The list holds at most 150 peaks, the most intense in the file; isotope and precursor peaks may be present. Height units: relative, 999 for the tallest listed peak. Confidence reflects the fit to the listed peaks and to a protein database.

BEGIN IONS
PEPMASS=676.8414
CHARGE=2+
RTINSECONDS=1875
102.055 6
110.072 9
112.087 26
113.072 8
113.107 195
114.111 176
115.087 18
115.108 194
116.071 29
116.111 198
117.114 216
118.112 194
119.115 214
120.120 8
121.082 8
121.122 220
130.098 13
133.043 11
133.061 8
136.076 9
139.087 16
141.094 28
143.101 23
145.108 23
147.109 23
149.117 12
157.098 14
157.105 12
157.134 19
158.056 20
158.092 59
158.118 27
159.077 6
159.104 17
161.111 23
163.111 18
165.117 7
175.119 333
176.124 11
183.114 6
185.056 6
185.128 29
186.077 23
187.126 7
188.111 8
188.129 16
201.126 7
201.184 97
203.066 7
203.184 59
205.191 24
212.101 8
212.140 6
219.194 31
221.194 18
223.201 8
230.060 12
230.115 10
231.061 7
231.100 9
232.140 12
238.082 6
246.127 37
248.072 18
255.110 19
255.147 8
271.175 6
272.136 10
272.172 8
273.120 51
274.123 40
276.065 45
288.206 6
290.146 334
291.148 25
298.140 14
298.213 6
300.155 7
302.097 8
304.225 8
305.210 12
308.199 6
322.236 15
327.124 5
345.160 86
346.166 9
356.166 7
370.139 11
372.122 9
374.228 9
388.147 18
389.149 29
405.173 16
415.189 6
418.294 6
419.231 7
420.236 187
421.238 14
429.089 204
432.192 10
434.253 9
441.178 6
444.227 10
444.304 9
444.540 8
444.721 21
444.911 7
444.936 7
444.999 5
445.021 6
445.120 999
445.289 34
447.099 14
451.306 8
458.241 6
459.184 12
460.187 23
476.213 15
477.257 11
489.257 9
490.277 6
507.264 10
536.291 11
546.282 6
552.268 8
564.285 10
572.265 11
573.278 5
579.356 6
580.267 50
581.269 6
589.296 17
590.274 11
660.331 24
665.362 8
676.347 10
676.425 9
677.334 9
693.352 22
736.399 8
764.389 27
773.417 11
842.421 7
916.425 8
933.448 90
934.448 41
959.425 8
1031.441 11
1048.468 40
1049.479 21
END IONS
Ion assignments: y1 (175.119), y2 (290.146), y3 (405.173), y4 (476.213), y5 (589.296), y6 (660.331), y7 (773.417), y8 (933.448), b1 (420.236), b2 (580.267), b3 (693.352), b4 (764.389), y1-H2O (157.105), y1-NH3 (158.092), y2-H2O (272.136), y2-NH3 (273.120), y3-NH3 (388.147), y4-NH3 (459.184), y5-NH3 (572.265), y8-NH3 (916.425), a2 (552.268), a3 (665.362), a4 (736.399), int LAL (298.213), int LAD (300.155), int ADD (302.097), int C[Carbamidomethyl]LA (345.160), int LADD (415.189), int C[Carbamidomethyl]LAL (458.241), imm. R-NH3 (112.087), imm. C(cam) (133.043), whole tag (305.210), reporter (113.107), reporter (114.111), reporter (115.108), reporter (116.111), reporter (117.114), reporter (118.112), reporter (119.115), reporter (120.120), reporter (121.122), y1 isotope (176.124), y2 isotope (291.148), int C[Carbamidomethyl]LA isotope (346.166), b1 isotope (421.238), y5-NH3 isotope (573.278), b2 isotope (581.269), y8 isotope (934.448)
Rank 1: [iTRAQ8plex]-N[Deamidated]C[Carbamidomethyl]LALADDR (99%)
Mods: an iTRAQ 8-plex tag on the N-terminus, deamidation on N1 and carbamidomethylation on C2
Precursor mass error: -1.9 ppm
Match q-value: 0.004
Source protein: Core histone macro-H2A.1 (Macroh2a1, Q02874)

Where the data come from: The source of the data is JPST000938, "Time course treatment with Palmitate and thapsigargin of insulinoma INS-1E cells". Sample organism: Rattus rattus. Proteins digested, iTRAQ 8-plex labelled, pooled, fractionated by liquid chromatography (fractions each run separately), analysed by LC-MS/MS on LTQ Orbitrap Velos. Recorded for this sample: material: INS-1E insulinoma cells; strain: INS-1E. Proteins were subjected to digestion with trypsin. Which instrument and fragmentation? LTQ Orbitrap Velos and HCD.